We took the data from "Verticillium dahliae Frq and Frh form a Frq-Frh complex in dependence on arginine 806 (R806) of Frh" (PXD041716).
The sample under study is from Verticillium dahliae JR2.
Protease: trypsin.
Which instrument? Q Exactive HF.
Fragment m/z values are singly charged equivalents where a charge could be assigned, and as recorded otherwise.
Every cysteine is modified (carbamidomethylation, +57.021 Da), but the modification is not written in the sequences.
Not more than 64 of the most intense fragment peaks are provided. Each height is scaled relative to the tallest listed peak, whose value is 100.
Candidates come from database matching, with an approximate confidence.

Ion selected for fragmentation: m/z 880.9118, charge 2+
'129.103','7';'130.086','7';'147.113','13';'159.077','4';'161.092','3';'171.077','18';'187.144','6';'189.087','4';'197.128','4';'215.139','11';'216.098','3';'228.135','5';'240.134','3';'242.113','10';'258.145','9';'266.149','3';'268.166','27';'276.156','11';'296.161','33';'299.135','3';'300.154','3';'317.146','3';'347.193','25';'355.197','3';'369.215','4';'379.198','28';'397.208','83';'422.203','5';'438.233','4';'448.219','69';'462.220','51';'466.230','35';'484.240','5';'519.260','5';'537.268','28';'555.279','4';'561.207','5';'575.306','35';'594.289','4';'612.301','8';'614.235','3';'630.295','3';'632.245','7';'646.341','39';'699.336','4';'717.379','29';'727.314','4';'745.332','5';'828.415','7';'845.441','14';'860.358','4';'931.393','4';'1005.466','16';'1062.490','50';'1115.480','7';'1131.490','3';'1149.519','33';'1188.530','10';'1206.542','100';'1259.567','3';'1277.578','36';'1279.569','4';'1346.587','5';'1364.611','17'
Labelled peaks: 147.113 y1 +K, 276.156 y2 +E, 347.193 y3 +A, 462.220 y4 +D, 575.306 y5 +L, 646.341 y6 +A, 717.379 y7 +A, 845.441 y8 +Q, 1005.466 y9 +C, 1062.490 y10 +G, 1149.519 y11 +S, 1206.542 y12 +G, 1277.578 y13 +A, 1364.611 y14 +S, 296.161 b3 +(pyro)-QAI, 397.208 b4 +T, 484.240 b5 +S, 555.279 b6 +A, 612.301 b7 +G, 699.336 b8 +S, 1115.480 b12, 129.103 y1-H2O, 130.086 y1-NH3, 258.145 y2-H2O, 828.415 y8-NH3, 1188.530 y12-H2O, 1259.567 y13-H2O, 379.198 b4-H2O, 466.230 b5-H2O, 537.268 b6-H2O, 594.289 b7-H2O, 268.166 a3, 369.215 a4, 159.077 internal-SA, 161.092 internal-TS-CO, 171.077 internal-TS-H2O, 187.144 internal-IT-CO, 189.087 internal-TS, 197.128 internal-IT-H2O, 215.139 internal-IT, 216.098 internal-SAG, 300.154 internal-ALD, 317.146 internal-TSAG
Ranking: {"(pyro)-QAITSAGSGCQAALDAEK": 0.99}
Modified residues: cyclisation to pyroglutamate on the N-terminus | Molecular formula: C71H117N21O29S | Intensity explained: 84% | Cleavages seen: 15 of 17 | Protein: Thioredoxin reductase (BJF96_g856, A0A2J8EZ65) | Residues: 295-312 | Observed mass: 1759.809 Da | Order not shown by the fragments: Q1-I3